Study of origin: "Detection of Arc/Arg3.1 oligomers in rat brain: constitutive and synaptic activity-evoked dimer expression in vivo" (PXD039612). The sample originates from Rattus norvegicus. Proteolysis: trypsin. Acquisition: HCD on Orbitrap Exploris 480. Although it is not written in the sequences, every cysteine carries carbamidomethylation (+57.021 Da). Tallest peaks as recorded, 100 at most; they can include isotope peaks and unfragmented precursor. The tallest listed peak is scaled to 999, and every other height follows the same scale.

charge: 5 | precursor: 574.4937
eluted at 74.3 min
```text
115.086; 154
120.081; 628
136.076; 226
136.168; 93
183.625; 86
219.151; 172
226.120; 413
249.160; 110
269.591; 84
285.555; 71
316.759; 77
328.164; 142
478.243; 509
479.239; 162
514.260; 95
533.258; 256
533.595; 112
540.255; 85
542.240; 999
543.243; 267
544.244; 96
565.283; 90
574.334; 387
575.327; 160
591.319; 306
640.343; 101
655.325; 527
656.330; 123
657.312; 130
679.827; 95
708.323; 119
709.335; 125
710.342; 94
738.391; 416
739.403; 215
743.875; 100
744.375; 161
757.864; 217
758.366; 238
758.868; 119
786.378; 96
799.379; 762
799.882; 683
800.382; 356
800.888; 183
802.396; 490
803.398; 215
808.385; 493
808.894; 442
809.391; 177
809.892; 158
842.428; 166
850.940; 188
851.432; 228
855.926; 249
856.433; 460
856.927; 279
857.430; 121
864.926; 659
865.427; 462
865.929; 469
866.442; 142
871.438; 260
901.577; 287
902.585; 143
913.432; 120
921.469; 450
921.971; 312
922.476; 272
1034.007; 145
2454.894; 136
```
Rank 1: KYHQYIVECHGVTLLPQFLGM[Oxidation]YR (high)
Modified residues: oxidation on M21; Calculated mass: 2867.4251 Da; Precursor mass error: +2.4 ppm; Matched intensity: 68%; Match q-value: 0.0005; Neutral mass: 2867.432 Da; Residues the ladder does not order: K1-H10, P16-Q17, G20-R23
Labelled peaks: 120.08 imm. F, 136.08 imm. Y, 226.12 int. PQ, 328.16 y5^2, 478.24 y4-CH4SO, 514.26 y8^2, 540.26 b4-NH3, 542.24 y4, 543.24 y4 13C, 544.24 y4 13C2, 655.33 y5, 656.33 y5 13C, 679.83 b10^2, 708.32 b11^2, 738.39 y6-CH4SO, 757.86 b12^2, 758.37 b12^2 13C, 758.87 b12^2 13C2, 799.38 b13-H2O^2, 799.88 b13-H2O^2 13C, 800.38 b13-H2O^2 13C2, 800.89 b13-H2O^2 13C3, 802.40 y6, 803.40 y6 13C, 808.39 b13^2, 855.93 b14-H2O^2, 856.43 b14-NH3^2, 856.93 b14-NH3^2 13C, 857.43 b14-NH3^2 13C2, 864.93 b14^2, 865.43 b14^2 13C, 865.93 b14^2 13C2, 913.43 y7-NH3, 921.47 b15^2, 921.97 b15^2 13C, 922.48 b15^2 13C2